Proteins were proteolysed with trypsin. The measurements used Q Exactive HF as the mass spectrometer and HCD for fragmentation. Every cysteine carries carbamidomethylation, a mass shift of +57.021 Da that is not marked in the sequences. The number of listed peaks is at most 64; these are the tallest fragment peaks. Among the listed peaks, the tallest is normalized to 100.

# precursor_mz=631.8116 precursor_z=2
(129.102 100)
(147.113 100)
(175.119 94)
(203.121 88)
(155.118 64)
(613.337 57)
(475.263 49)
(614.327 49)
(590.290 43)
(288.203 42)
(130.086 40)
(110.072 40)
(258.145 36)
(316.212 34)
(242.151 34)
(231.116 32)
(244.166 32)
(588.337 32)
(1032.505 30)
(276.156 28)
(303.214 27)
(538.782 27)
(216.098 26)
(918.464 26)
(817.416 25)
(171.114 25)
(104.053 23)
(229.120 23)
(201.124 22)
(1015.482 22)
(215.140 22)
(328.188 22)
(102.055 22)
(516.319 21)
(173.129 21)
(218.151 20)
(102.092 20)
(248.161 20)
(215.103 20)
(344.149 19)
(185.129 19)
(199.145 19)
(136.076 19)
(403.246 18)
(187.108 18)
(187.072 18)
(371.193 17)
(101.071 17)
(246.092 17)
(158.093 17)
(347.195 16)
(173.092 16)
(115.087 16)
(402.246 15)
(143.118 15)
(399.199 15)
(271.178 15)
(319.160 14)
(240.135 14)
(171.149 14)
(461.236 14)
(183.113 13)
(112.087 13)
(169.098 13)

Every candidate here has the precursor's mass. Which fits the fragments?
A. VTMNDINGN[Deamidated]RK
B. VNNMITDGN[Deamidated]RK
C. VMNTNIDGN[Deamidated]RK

Which one? C, VMNTNIDGN[Deamidated]RK. b and y ions matched: 5 for A, 4 for B and 8 for C.

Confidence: high, 85%
Other candidates: VMNTNIDGNR[Deamidated]K [very low, 15%]
Peak labels (top candidate): {"147.113": "y1+", "303.214": "y2+", "475.263": "y4+", "590.290": "y5+", "817.416": "y7+", "918.464": "y8+", "1032.505": "y9+", "231.116": "b2+", "129.102": "y1-H2O+", "130.086": "y1-NH3+", "1015.482": "y9-NH3+", "203.121": "a2+", "104.053": "imm(M)", "112.087": "imm(R-NH3)"}